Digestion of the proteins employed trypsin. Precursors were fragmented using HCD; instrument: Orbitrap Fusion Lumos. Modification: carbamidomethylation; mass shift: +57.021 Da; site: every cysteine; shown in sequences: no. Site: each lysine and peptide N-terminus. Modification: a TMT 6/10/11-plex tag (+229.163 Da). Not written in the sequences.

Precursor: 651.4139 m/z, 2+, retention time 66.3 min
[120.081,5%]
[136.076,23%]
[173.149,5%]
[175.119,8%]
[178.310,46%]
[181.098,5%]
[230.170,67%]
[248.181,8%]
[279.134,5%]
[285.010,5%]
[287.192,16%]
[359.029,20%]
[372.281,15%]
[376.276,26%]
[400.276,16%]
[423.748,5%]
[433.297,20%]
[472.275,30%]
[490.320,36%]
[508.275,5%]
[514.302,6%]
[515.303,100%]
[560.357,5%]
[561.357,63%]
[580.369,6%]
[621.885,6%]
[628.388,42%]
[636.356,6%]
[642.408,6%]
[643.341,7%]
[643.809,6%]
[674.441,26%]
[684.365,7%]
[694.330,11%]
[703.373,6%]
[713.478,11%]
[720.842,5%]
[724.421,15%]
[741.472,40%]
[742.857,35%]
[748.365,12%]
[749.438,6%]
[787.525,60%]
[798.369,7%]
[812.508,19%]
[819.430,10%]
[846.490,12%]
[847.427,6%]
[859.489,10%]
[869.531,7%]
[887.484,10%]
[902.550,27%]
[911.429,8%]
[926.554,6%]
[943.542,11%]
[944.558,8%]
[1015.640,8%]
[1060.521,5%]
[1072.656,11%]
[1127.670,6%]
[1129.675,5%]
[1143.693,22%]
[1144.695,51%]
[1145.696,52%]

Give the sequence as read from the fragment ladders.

The precursor at m/z 651.4139, charge 2+, has a neutral mass of 1300.813 Da.

y ions in order from the C-terminus, measured from water plus a proton (19.018):
y1 376.276: +357.258 = K(+229.16)
y2 433.297: +57.021 = G
y3 490.320: +57.023 = G
y4 561.357: +71.037 = A
y5 674.441: +113.084 = L/I
y6 787.525: +113.084 = L/I
y7 902.550: +115.025 = D
y8 1015.640: +113.090 = L/I
Remaining mass between the last y ion and MH+: 286.18 = G with the terminal +229.16

b series, N-terminal residue first, counted from a proton (1.007):
b1 287.192: +286.185 = G with the terminal +229.16
b2 400.276: +113.084 = L/I
b3 515.303: +115.027 = D
b4 628.388: +113.085 = L/I
b5 741.472: +113.084 = L/I
b6 812.508: +71.036 = A
b7 869.531: +57.023 = G
b8 926.554: +57.023 = G
From: last b ion; to: whole peptide (MH+ - H2O); difference: 357.26 = K(+229.16)

Match = GIDLIAGGK, mass (calc.) = 1300.812 Da. The steps do not tell L from I, so the letters chosen there are not shown by the ladders.

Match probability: 0.99
Explained peaks: {"515.30": "b3", "230.17": "tag ion", "561.36": "y4", "787.53": "y6", "628.39": "b4", "741.47": "b5", "490.32": "y3", "902.55": "y7", "376.28": "y1", "674.44": "y5", "433.30": "y2", "812.51": "b6", "287.19": "b1", "400.28": "b2", "372.28": "a2", "713.48": "a5", "1015.64": "y8", "869.53": "b7", "642.41": "parent-H2O^2", "926.55": "b8"}